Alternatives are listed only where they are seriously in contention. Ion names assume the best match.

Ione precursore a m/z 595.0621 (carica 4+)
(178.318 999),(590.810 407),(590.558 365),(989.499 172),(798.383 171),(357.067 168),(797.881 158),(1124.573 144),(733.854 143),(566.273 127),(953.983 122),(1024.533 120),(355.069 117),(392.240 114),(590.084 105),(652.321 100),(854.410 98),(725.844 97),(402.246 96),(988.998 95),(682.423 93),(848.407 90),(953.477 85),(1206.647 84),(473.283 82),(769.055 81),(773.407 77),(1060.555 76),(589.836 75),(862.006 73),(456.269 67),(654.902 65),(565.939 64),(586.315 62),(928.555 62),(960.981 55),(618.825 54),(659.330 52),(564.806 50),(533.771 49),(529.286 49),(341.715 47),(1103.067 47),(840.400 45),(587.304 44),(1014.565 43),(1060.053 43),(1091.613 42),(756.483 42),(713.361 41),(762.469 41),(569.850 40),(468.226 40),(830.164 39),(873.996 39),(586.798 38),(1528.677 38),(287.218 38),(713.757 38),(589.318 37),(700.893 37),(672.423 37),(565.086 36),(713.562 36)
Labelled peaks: 590.810 precursor-NH3++++ | 590.558 precursor-H2O++++ | 989.499 z18++ isotope | 798.383 y14++ isotope | 797.881 y14++ | 1124.573 c20++ | 733.854 y13++ | 566.273 y15+++ isotope | 953.983 z17++ isotope | 1024.533 c18++ | 392.240 b7++ | 652.321 y12++ | 854.410 c15++ | 725.844 z13++ | 402.246 c3 | 988.998 z18++ | 682.423 b6 | 848.407 y15++ | 953.477 z17++ | 1206.647 c10 | 473.283 c4 | 1060.555 c19++ isotope | 456.269 b8++ | 565.939 y15+++ | 928.555 c8 | 529.286 z10++ | 341.715 b6++ | 840.400 z15++ | 587.304 z11++ isotope | 1060.053 c19++ | 1091.613 c9 | 586.798 z11++ | 287.218 c2 | 672.423 z6+H
Putative peptide: RLDALLTQYDDADAEVLKAEK (99%)
Mods: none
Theoretical neutral mass: 2376.2173 Da
Bond coverage: 13 of 20
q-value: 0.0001
Precursor neutral mass: 2376.219 Da
Stretches of unproven order: R1-L2, A12-E15, V16-K18

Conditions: Sample conditions: organism: Homo sapiens; method: Orbitrap Fusion Lumos, trypsin digest, EThcD. The proteins were cleaved with trypsin. Fragmentation method: EThcD.